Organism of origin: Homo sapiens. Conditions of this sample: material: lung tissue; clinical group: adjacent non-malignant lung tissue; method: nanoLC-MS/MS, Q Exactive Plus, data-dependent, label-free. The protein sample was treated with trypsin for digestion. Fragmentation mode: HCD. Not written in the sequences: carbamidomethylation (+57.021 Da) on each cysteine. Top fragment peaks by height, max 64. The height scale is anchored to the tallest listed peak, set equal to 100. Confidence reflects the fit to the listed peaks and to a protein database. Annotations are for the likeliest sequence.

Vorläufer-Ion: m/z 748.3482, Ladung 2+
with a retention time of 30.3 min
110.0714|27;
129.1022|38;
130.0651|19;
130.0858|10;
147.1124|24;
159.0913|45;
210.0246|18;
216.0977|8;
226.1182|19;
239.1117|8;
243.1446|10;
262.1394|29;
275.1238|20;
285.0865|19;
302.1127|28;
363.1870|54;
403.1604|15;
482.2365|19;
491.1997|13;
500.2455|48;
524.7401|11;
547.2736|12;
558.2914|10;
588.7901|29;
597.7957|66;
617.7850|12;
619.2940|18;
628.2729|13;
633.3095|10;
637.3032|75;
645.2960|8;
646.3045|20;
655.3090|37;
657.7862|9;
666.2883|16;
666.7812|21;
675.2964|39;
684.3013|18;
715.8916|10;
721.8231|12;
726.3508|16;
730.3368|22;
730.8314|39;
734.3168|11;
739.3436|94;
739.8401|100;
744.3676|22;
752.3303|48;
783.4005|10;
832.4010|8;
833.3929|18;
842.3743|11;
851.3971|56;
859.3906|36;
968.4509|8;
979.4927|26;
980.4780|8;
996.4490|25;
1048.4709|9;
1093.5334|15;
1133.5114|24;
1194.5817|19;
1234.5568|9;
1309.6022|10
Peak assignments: 147.11 [y1 +K], 262.14 [y2 +D], 363.19 [y3 +T], 500.25 [y4 +H], 637.30 [y5 +H], 752.33 [y6 +D], 851.40 [y7 +V], 979.49 [y8 +K], 1093.53 [y9 +N], 547.27 [y9++], 1194.58 [y10 +T], 597.80 [y10++], 1309.60 [y11 +D], 655.31 [y11++], 302.11 [b2 +WD], 403.16 [b3 +T], 645.30 [b5 +NK], 744.37 [b6 +V], 859.39 [b7 +D], 996.45 [b8 +H], 1133.51 [b9 +H], 1234.56 [b10 +T], 617.79 [b10++], 675.30 [b11++ +D], 129.10 [y1-H2O], 130.09 [y1-NH3], 482.24 [y4-H2O], 619.29 [y5-H2O], 734.32 [y6-H2O], 833.39 [y7-H2O], 588.79 [y10-H2O++], 646.30 [y11-H2O++], 628.27 [b5-NH3], 726.35 [b6-H2O], 666.29 [b11-H2O++], 666.78 [b11-NH3++], 968.45 [a8], 739.34 [precursor-H2O++], 739.84 [precursor-NH3++], 216.10 [internal TN], 239.11 [internal HT], 243.14 [internal NK], 275.12 [internal HH], 491.20 [internal DHHT], 110.07 [H immonium], 159.09 [W immonium]
Ranked matches:
- WDTNKVDHHTDK - 0.99
Modified residues: none | Molecular formula: C64H94N20O22 | Theoretical neutral mass: 1494.6852 Da | Precursor error: -2.2 ppm | Matched intensity: 83% | Species: Homo sapiens | Residues whose order the peaks leave open: none